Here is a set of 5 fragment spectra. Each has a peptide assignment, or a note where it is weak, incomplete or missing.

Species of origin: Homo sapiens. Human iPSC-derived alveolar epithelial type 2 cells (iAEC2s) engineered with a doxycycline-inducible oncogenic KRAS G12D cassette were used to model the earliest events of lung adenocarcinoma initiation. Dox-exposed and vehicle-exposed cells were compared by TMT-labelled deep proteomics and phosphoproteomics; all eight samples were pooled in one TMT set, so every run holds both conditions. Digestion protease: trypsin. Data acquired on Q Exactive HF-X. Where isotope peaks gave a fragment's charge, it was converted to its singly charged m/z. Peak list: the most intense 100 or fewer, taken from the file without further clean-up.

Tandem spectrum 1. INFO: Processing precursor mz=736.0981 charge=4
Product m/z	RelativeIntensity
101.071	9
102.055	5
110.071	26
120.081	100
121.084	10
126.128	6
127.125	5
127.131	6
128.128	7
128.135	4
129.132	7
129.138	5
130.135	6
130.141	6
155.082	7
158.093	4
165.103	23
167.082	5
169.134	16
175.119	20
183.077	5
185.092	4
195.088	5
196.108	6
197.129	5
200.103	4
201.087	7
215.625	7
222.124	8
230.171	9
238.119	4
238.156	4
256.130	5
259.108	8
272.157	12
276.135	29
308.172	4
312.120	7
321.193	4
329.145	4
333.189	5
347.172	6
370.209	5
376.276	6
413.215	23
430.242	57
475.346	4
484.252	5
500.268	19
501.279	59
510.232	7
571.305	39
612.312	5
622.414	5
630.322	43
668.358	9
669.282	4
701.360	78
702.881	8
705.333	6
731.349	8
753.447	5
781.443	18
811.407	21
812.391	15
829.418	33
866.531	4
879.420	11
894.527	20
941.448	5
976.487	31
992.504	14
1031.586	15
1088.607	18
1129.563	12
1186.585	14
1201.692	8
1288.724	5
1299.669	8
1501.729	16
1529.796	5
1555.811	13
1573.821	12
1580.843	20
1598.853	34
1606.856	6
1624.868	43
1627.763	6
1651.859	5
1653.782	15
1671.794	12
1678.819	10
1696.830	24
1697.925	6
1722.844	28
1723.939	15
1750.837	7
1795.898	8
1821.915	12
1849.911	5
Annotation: 175.119 is y1 +R | 333.189 is y3 +SA | 430.242 is y4 +P | 215.625 is y4++ | 501.279 is y5 +A | 630.322 is y6 +E | 701.360 is y7 +A | 829.418 is y8 +Q | 976.487 is y9 +F | 669.282 is b4 | 879.420 is b6 +PL | 992.504 is b7 +I | 1129.563 is b8 +H | 1186.585 is b9 +G | 1299.669 is b10 +L | 1501.729 is b12 +SD | 158.093 is y1-NH3 | 413.215 is y4-NH3 | 484.252 is y5-NH3 | 612.312 is y6-H2O | 811.407 is y8-H2O | 812.391 is y8-NH3 | 500.268 is b3-H3PO4 | 571.305 is b4-H3PO4 | 668.358 is b5-H3PO4 | 781.443 is b6-H3PO4 | 894.527 is b7-H3PO4 | 1031.586 is b8-H3PO4 | 1088.607 is b9-H3PO4 | 1201.692 is b10-H3PO4 | 1288.724 is b11-H3PO4 | 1671.794 is b14-H3PO4 | 167.082 is int PS-H2O | 169.134 is int PV-CO | 183.077 is int AE-H2O | 185.092 is int PS | 195.088 is int HG | 197.129 is int PV | 200.103 is int QA | 201.087 is int AE | 238.119 is int APS-H2O | 256.130 is int APS | 276.135 is int FQ | 308.172 is int IHG | 329.145 is int QAE | 347.172 is int FQA | 101.071 is Q immonium | 102.055 is E immonium | 110.071 is H immonium | 120.081 is F immonium | 230.171 is tag ion | 126.128 is reporter ion | 127.125 is reporter ion | 127.131 is reporter ion | 128.128 is reporter ion | 128.135 is reporter ion | 129.132 is reporter ion | 129.138 is reporter ion | 130.135 is reporter ion | 130.141 is reporter ion | 121.084 is F immonium M+1
Match: [+229.1629]-SNS[+79.9663]APLIHGLSDTS[+79.9663]PVFQAEAPSAR (80%); or [+229.1629]-SNS[+79.9663]APLIHGLSDT[+79.9663]SPVFQAEAPSAR (10%); or [+229.1629]-SNS[+79.9663]APLIHGLS[+79.9663]DTSPVFQAEAPSAR (5%)
Too few site-determining ions to place the modification firmly.
Protein's organism: Homo sapiens
Measured neutral mass: 2940.363 Da

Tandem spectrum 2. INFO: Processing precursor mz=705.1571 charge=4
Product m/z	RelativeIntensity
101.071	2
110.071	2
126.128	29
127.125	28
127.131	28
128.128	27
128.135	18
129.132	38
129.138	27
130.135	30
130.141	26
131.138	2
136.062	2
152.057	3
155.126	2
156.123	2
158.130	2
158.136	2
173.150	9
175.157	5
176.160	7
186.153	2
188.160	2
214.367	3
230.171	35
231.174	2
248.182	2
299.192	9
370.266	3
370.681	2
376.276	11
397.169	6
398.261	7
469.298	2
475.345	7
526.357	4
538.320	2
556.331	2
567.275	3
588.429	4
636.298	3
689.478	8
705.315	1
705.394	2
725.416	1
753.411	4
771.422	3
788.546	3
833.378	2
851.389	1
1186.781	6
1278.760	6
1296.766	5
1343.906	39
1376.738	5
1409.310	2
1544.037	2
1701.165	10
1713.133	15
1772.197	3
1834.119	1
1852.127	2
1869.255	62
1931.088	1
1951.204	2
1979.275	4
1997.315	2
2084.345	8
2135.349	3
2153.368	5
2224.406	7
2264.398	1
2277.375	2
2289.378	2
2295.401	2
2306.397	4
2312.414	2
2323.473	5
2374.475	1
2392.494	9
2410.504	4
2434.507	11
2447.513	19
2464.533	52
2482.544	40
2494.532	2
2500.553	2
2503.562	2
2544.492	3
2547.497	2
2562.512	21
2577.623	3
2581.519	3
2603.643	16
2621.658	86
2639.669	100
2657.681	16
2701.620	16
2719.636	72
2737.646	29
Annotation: 376.276 is y1 +K[+229.1629] | 475.345 is y2 +V | 588.429 is y3 +L | 689.478 is y4 +T | 788.546 is y5 +V | 1343.906 is y8 +PTK[+229.1629] | 1701.165 is y9 +K[+229.1629] | 1772.197 is y10 +A | 1869.255 is y11 +P | 1997.315 is y12 +Q | 397.169 is b1 +[+229.1629]-S[+79.9663] | 567.275 is b3 +VA | 2153.368 is y14-H3PO4 | 2224.406 is y15-H3PO4 | 2323.473 is y16-H3PO4 | 398.261 is b2-H3PO4 | 469.298 is b3-H3PO4 | 556.331 is b4-H3PO4 | 636.298 is b4-H2O | 851.389 is b6-H3PO4 | 1376.738 is b9-H3PO4 | 1409.310 is parent++ | 526.357 is int PAK[+229.1629] | 101.071 is Q immonium | 230.171 is tag ion | 126.128 is reporter ion | 127.125 is reporter ion | 127.131 is reporter ion | 128.128 is reporter ion | 128.135 is reporter ion | 129.132 is reporter ion | 129.138 is reporter ion | 130.135 is reporter ion | 130.141 is reporter ion | 131.138 is reporter ion | 231.174 is tag ion M+1
Match: [+229.1629]-S[+79.9663]VASS[+79.9663]QPAK[+229.1629]PTK[+229.1629]VTLVK[+229.1629] (85%); or [+229.1629]-S[+79.9663]VAS[+79.9663]SQPAK[+229.1629]PTK[+229.1629]VTLVK[+229.1629] (10%)
Too few site-determining ions to place the modification firmly.
Calculated mass: 2816.5989 Da
Protein's organism: Homo sapiens
Measured neutral mass: 2816.599 Da

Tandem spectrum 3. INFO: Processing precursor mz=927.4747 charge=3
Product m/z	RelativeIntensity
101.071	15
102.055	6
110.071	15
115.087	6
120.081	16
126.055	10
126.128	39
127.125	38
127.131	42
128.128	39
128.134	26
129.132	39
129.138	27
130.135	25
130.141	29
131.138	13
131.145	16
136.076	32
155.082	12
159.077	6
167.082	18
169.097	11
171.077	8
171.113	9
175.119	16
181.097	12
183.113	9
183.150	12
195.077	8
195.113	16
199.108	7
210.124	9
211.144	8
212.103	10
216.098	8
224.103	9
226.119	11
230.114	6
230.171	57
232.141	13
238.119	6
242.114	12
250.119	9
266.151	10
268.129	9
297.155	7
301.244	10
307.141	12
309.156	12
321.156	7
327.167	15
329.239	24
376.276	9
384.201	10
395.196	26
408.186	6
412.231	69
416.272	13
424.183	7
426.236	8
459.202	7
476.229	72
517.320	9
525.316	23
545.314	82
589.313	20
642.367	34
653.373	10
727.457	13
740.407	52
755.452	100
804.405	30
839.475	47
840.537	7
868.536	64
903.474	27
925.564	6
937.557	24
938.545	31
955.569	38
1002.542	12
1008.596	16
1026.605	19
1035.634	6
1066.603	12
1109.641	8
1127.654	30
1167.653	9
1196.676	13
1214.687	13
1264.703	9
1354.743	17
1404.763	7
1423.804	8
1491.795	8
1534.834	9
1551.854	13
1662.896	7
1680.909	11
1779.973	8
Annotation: 175.119 is y1 +R | 232.141 is y2 +G | 476.229 is y4 +PM[+15.9949] | 589.313 is y5 +L | 804.405 is y7 +SQ | 903.474 is y8 +V | 1002.542 is y9 +V | 329.239 is b1 +[+229.1629]-V | 416.272 is b2 +S | 545.314 is b3 +E | 642.367 is b4 +P | 755.452 is b5 +L | 868.536 is b6 +L | 955.569 is b7 +S | 1026.605 is b8 +A | 1127.654 is b9 +T | 1214.687 is b10 +S | 412.231 is y4-CH4SO | 459.202 is y4-NH3 | 525.316 is y5-CH4SO | 653.373 is y6-CH4SO | 740.407 is y7-CH4SO | 839.475 is y8-CH4SO | 938.545 is y9-CH4SO | 1066.603 is y10-CH4SO | 1167.653 is y11-CH4SO | 1264.703 is y12-CH4SO | 937.557 is b7-H2O | 1008.596 is b8-H2O | 1109.641 is b9-H2O | 1196.676 is b10-H2O | 1354.743 is b12-H3PO4 | 1680.909 is b15-H3PO4 | 1779.973 is b16-H3PO4 | 301.244 is a1 | 517.320 is a3 | 727.457 is a5 | 840.537 is a6 | 159.077 is int SA | 171.113 is int PT-CO | 181.097 is int PT-H2O | 183.150 is int PL-CO | 199.108 is int PT | 211.144 is int PL | 212.103 is int TQ-H2O | 216.098 is int SQ | 230.114 is int TQ | 309.156 is int PTQ-H2O | 327.167 is int PTQ | 426.236 is int PTQV | 101.071 is Q immonium | 102.055 is E immonium | 230.171 is tag ion | 126.128 is reporter ion | 127.125 is reporter ion | 127.131 is reporter ion | 128.128 is reporter ion | 128.134 is reporter ion | 129.132 is reporter ion | 129.138 is reporter ion | 130.135 is reporter ion | 130.141 is reporter ion | 131.138 is reporter ion | 131.145 is reporter ion
Match: [+229.1629]-VSEPLLSATSAS[+79.9663]PTQVVSQLPM[+15.9949]GR (85%); or [+229.1629]-VSEPLLSATSASPT[+79.9663]QVVSQLPM[+15.9949]GR (10%)
Too few site-determining ions to place the modification firmly.
Calculated mass: 2779.4030 Da
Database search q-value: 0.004
Protein's organism: Homo sapiens
Measured neutral mass: 2779.402 Da

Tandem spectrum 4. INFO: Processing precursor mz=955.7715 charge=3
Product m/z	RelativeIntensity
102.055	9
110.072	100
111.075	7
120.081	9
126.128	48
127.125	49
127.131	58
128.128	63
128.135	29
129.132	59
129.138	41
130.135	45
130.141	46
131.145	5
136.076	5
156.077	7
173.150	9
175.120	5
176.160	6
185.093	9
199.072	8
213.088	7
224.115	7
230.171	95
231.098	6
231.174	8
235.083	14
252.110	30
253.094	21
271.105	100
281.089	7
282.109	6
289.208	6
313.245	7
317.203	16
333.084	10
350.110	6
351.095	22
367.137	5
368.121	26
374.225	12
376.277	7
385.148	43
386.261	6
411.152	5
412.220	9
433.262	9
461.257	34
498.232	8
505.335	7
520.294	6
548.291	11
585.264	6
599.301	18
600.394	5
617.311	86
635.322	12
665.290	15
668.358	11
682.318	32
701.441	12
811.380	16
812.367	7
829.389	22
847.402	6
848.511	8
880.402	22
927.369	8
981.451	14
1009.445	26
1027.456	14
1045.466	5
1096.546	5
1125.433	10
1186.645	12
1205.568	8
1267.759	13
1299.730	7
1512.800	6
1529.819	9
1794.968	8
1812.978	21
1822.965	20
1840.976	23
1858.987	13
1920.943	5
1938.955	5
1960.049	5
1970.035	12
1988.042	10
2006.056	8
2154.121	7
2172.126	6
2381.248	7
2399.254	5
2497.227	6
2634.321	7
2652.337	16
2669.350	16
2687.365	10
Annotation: 271.105 is y2 +HD | 385.148 is y3 +N | 498.232 is y4 +I | 585.264 is y5 +S | 682.318 is y6 +P | 829.389 is y7 +F | 1186.645 is y8 +K[+229.1629] | 1299.730 is y9 +L | 1529.819 is y11 +TE | 1938.955 is y14 +S[+79.9663]EI | 317.203 is b1 +[+229.1629]-S | 374.225 is b2 +G | 461.257 is b3 +S | 548.291 is b4 +S | 927.369 is b7 +S[+79.9663]PD | 253.094 is y2-H2O | 367.137 is y3-H2O | 368.121 is y3-NH3 | 665.290 is y6-NH3 | 811.380 is y7-H2O | 812.367 is y7-NH3 | 1512.800 is y11-NH3 | 1840.976 is y14-H3PO4 | 1920.943 is y14-H2O | 617.311 is b5-H3PO4 | 1125.433 is b9-H3PO4 | 2497.227 is b19-H3PO4 | 289.208 is a1 | 433.262 is a3 | 520.294 is a4 | 185.093 is int PS | 213.088 is int PD | 224.115 is int NH-CO | 231.098 is int TE | 252.110 is int NH | 412.220 is int PSIN | 505.335 is int K[+229.1629]F | 600.394 is int ELK[+229.1629] | 701.441 is int TELK[+229.1629] | 102.055 is E immonium | 110.072 is H immonium | 120.081 is F immonium | 230.171 is tag ion | 126.128 is reporter ion | 127.125 is reporter ion | 127.131 is reporter ion | 128.128 is reporter ion | 128.135 is reporter ion | 129.132 is reporter ion | 129.138 is reporter ion | 130.135 is reporter ion | 130.141 is reporter ion | 131.145 is reporter ion | 111.075 is H immonium M+1 | 231.174 is tag ion M+1
Match: [+229.1629]-SGSSS[+79.9663]PDS[+79.9663]EITELK[+229.1629]FPSINHD (80%); or [+229.1629]-SGSSS[+79.9663]PDSEIT[+79.9663]ELK[+229.1629]FPSINHD (10%)
Too few site-determining ions to place the modification firmly.
Protein's organism: Homo sapiens
Measured neutral mass: 2864.293 Da

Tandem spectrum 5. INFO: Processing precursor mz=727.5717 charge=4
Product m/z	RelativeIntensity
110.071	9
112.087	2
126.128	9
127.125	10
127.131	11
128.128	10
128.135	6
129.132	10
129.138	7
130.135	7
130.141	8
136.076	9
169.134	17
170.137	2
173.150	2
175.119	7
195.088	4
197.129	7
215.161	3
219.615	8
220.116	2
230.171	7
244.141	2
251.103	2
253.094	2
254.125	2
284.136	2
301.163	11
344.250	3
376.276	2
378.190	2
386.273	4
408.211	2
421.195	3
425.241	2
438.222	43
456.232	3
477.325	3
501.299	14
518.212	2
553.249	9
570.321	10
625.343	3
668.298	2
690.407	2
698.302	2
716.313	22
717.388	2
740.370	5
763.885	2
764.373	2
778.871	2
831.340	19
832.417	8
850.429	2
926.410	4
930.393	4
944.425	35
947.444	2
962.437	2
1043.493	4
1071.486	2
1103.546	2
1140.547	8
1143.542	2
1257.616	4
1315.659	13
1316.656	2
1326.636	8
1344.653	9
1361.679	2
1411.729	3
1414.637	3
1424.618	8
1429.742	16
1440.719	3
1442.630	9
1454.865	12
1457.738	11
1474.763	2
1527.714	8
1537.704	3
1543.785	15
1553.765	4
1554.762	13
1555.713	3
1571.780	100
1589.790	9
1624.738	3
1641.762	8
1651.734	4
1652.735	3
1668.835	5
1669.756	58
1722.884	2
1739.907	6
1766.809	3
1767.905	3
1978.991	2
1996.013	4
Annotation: 175.119 is y1 +R | 386.273 is b1 +[+229.1629]-R | 501.299 is b2 +D | 668.298 is b3 +S[+79.9663] | 930.393 is b5 +FD | 1442.630 is b10 | 1555.713 is b11 +L | 1669.756 is b12 +N | 1766.809 is b13 +P | 244.141 is y2-H3PO4 | 301.163 is y3-H3PO4 | 438.222 is y4-H3PO4 | 219.615 is y4-H3PO4++ | 553.249 is y5-H3PO4 | 716.313 is y6-H3PO4 | 831.340 is y7-H3PO4 | 944.425 is y8-H3PO4 | 1043.493 is y9-H3PO4 | 1140.547 is y10-H3PO4 | 570.321 is b3-H3PO4 | 717.388 is b4-H3PO4 | 832.417 is b5-H3PO4 | 947.444 is b6-H3PO4 | 1103.546 is b7-H3PO4 | 1257.616 is b9-H3PO4 | 1344.653 is b10-H3PO4 | 1424.618 is b10-H2O | 1457.738 is b11-H3PO4 | 1537.704 is b11-H2O | 1571.780 is b12-H3PO4 | 1651.734 is b12-H2O | 1668.835 is b13-H3PO4 | 1767.905 is b14-H3PO4 | 1996.013 is b16-H3PO4 | 1414.637 is a10 | 1527.714 is a11 | 1641.762 is a12 | 169.134 is int PV-CO | 195.088 is int HG | 197.129 is int PV | 253.094 is int DH | 425.241 is int PVLD | 110.071 is H immonium | 112.087 is R-NH3 immonium | 136.076 is Y immonium | 230.171 is tag ion | 126.128 is reporter ion | 127.125 is reporter ion | 127.131 is reporter ion | 128.128 is reporter ion | 128.135 is reporter ion | 129.132 is reporter ion | 129.138 is reporter ion | 130.135 is reporter ion | 130.141 is reporter ion | 170.137 is int PV-CO M+1 | 220.116 is y4-H3PO4++ M+1 | 1652.735 is b12-H2O M+1
Match: [+229.1629]-RDS[+79.9663]FDDRGPSLNPVLDYDHGS[+79.9663]R (99%)
Calculated mass: 2906.2589 Da
Protein's organism: Homo sapiens
Measured neutral mass: 2906.258 Da